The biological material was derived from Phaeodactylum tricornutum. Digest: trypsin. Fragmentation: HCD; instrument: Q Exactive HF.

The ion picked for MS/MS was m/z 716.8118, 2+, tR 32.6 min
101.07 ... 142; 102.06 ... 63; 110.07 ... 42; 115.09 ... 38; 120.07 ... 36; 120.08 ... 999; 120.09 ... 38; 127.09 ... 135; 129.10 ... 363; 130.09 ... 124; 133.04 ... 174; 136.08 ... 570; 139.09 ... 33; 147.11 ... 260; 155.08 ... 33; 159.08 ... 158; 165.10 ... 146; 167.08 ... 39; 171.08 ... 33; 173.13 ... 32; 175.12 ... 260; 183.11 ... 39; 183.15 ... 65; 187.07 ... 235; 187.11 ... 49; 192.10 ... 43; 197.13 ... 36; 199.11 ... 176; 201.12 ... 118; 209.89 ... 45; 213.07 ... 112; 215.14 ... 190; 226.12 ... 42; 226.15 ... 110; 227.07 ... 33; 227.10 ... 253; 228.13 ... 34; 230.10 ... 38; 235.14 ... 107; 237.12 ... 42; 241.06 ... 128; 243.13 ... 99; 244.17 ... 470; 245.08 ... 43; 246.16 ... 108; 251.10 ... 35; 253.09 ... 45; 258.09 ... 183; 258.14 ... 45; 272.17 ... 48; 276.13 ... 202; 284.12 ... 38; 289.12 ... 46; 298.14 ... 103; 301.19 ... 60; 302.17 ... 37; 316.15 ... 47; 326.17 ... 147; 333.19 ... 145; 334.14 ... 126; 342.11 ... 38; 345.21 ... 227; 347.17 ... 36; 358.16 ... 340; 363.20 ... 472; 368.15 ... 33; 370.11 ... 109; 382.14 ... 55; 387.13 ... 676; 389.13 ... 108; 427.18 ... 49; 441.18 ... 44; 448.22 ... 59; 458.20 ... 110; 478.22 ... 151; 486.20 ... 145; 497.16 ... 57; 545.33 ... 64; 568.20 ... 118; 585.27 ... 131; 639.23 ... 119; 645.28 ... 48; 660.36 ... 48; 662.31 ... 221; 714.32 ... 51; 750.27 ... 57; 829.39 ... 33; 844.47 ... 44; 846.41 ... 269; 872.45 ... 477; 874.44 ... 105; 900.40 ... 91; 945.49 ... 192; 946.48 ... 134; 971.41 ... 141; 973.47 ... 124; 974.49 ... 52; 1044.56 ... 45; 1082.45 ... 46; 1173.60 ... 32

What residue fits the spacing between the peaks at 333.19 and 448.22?
That is a gap of 115.03, so it matches aspartate (D) (residue mass 115.03).

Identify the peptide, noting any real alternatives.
{"DAFQAADEHDWK": "99%"}

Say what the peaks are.
147.11 is y1, 333.19 is y2, 448.22 is y3, 585.27 is y4, 714.32 is y5, 971.41 is y8, 187.07 is b2, 334.14 is b3, 129.10 is y1-H2O, 130.09 is y1-NH3, 1082.45 is y9-NH3, 159.08 is a2, 382.14 is internal-DEH, 497.16 is internal-DEHD, 101.07 is imm(Q), 102.06 is imm(E), 110.07 is imm(H), 120.08 is imm(F)
Looks chimeric with: C(cam)PEVVGEDSITPK, 2+, precursor 715.84. Ions: 244.17 is y2, 258.09 is b2, 345.21 is y3, 387.13 is b3, 486.20 is b4, 660.36 is y6, 846.41 is y8, 1173.60 is y11